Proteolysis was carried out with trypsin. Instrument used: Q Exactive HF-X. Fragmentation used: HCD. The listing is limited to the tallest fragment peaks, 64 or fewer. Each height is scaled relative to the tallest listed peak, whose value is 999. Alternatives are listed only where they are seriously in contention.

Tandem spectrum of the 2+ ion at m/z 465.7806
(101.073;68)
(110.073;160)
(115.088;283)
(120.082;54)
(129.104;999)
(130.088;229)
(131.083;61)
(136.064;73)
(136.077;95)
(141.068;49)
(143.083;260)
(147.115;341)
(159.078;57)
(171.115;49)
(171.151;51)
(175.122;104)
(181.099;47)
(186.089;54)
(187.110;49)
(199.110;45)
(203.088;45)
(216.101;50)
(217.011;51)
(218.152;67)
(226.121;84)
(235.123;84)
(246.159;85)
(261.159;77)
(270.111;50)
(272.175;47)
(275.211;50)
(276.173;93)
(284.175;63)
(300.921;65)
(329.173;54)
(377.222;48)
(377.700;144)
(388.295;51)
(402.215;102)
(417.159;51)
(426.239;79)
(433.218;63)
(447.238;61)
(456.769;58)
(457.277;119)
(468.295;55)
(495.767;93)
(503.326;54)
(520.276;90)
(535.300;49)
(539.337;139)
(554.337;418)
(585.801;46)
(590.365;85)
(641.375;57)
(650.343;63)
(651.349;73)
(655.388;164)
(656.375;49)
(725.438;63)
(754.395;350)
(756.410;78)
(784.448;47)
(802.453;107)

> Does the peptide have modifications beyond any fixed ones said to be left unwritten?
No, none.

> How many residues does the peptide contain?
A total of 8 residues.

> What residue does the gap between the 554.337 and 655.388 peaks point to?
The interval measures 101.051 and matches threonine (T), residue mass 101.048.

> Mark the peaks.
y1 (147.115), y2 (261.159), y4 (457.277), y5 (554.337), y6 (655.388), y7 (802.453), b2 (276.173), b3 (377.222), b7 (784.448), y1-H2O (129.104), y1-NH3 (130.088), precursor-H2O++ (456.769), F immonium (120.082)

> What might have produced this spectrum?
#1 KFTPPVNK 0.99

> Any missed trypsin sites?
1 altogether: after K1.

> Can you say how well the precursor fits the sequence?
Theoretical m/z 465.7740; mass error +14.2 ppm.

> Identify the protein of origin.
2-dehydropantoate 2-reductase (KII88_08595, A0AB35G0R7, Leuconostoc gelidum), residues 316 to 323 (other genes whose proteins hold it: 2).

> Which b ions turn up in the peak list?
b2, b3 and b7.